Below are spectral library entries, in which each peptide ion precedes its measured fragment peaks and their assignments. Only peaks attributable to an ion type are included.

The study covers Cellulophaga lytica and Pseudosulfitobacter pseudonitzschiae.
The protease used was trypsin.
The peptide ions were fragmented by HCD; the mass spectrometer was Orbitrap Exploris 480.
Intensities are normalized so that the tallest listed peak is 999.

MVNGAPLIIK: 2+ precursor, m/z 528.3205
{104.05, 222} imm(M)
{129.10, 169} y1-18
{147.11, 106} y1
{203.12, 999} a2
{231.12, 243} b2
{260.20, 169} y2
{373.28, 54} y3
{583.42, 408} y5
{654.46, 61} y6
{711.48, 179} y7
{808.50, 137} y8-17
{825.52, 737} y8
{924.59, 98} y9
Confidence: 0.99

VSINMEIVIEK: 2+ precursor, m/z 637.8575
{129.10, 403} y1-18
{130.09, 118} y1-17
{147.11, 286} y1
{159.11, 267} a2
{187.11, 314} b2
{258.15, 100} y2-18
{282.18, 295} b3-18
{315.16, 131} internal SIN
{359.18, 153} internal INM
{375.13, 117} internal NME
{389.24, 300} y3
{488.22, 219} internal INME
{488.31, 267} y4
{601.40, 232} y5
{730.43, 445} y6
{861.48, 471} y7
{958.49, 213} y8-17
{975.52, 999} y8
{1088.60, 301} y9
{1175.63, 341} y10
Confidence: 0.99

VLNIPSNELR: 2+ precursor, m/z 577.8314
{175.12, 29} y1
{185.16, 180} a2
{200.14, 106} internal LN-28
{213.16, 160} b2
{228.13, 77} internal LN
{288.20, 33} y2
{327.20, 333} b3
{358.19, 55} y6^2+
{412.29, 42} a4
{428.18, 14} internal PSNE
{440.29, 19} b4
{618.32, 35} y5
{697.37, 16} y6-18
{698.35, 37} y6-17
{715.37, 999} y6
{828.46, 82} y7
{925.47, 25} y8-17
{942.50, 279} y8
{1038.56, 11} y9-17
{1055.58, 18} y9
Confidence: 0.99